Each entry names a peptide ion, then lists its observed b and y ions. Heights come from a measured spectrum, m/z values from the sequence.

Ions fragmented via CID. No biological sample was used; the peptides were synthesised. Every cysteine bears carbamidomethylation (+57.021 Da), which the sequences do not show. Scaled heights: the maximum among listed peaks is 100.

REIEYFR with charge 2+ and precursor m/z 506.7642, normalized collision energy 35
```
175.119 ... 37 y1
286.151 ... 12 b2
322.187 ... 6 y2
399.235 ... 10 b3
485.251 ... 100 y3
528.278 ... 91 b4
614.293 ... 11 y4
691.341 ... 67 b5
727.377 ... 47 y5
838.409 ... 85 b6
856.420 ... 51 y6
```

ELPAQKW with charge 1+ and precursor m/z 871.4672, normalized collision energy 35
```
333.192 ... 9 y2
461.251 ... 4 y3
539.282 ... 12 b5
629.341 ... 100 y5
667.377 ... 7 b6
742.425 ... 14 y6
```

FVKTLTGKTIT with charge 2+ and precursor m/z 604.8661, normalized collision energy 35
```
233.150 ... 4 y2
247.144 ... 5 b2
334.197 ... 1 y3
367.226 ... 1 y7++
375.239 ... 4 b3
438.271 ... 3 b8++
462.292 ... 2 y4
476.287 ... 7 b4
481.798 ... 31 y9++
488.795 ... 9 b9++
519.314 ... 12 y5
531.332 ... 40 y10++
545.337 ... 100 b10++
589.371 ... 12 b5
620.361 ... 11 y6
690.419 ... 11 b6
733.445 ... 12 y7
747.440 ... 3 b7
834.493 ... 18 y8
875.535 ... 16 b8
962.588 ... 8 y9
976.583 ... 4 b9
1089.667 ... 4 b10
```

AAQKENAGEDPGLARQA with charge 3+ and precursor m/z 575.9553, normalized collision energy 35
```
200.121 ... 3 b4++
218.114 ... 2 y2
271.140 ... 2 b3
321.664 ... 1 b6++
356.709 ... 100 y7++
357.182 ... 47 b7++
374.215 ... 16 y3
385.693 ... 1 b8++
399.235 ... 2 b4
414.222 ... 33 y8++
445.252 ... 53 y4
450.215 ... 19 b9++
478.743 ... 3 y9++
507.728 ... 72 b10++
528.278 ... 9 b5
542.773 ... 3 y11++
556.254 ... 20 b11++
558.336 ... 21 y5
584.765 ... 3 b12++
599.794 ... 2 y12++
615.357 ... 23 y6
641.307 ... 53 b13++
642.321 ... 18 b6
664.315 ... 2 y13++
676.826 ... 25 b14++
712.410 ... 59 y7
713.358 ... 37 b7
728.363 ... 7 y14++
754.876 ... 36 b15++
770.379 ... 3 b8
792.392 ... 12 y15++
818.906 ... 8 b16++
827.437 ... 13 y8
899.422 ... 16 b9
1014.449 ... 46 b10
```

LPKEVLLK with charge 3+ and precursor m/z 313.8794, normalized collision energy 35
```
147.113 ... 2 y1
187.144 ... 2 y3++
260.197 ... 5 y2
284.179 ... 2 b5++
340.721 ... 2 b6++
365.247 ... 4 y6++
373.281 ... 6 y3
413.773 ... 100 y7++
567.350 ... 1 b5
```

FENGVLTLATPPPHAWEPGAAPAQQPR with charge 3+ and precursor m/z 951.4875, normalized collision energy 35
```
496.767 ... 2 y10++
547.251 ... 1 b5
660.335 ... 1 b6
689.847 ... 1 y13++
696.379 ... 6 y6
761.383 ... 1 b7
767.416 ... 3 y7
806.903 ... 1 y15++
838.453 ... 1 y8
855.429 ... 10 y16++
874.467 ... 3 b8
895.474 ... 1 y9
903.955 ... 100 y17++
930.968 ... 3 b17++
989.998 ... 8 y19++
992.527 ... 13 y10
1043.523 ... 1 b20++
1046.552 ... 20 b10
1079.042 ... 5 b21++
1097.064 ... 13 y21++
1121.570 ... 2 y11
1143.604 ... 1 b11
1153.606 ... 18 y22++
1231.651 ... 1 y24++
1288.672 ... 2 y25++
1307.649 ... 2 y12
1339.672 ... 3 b26++
```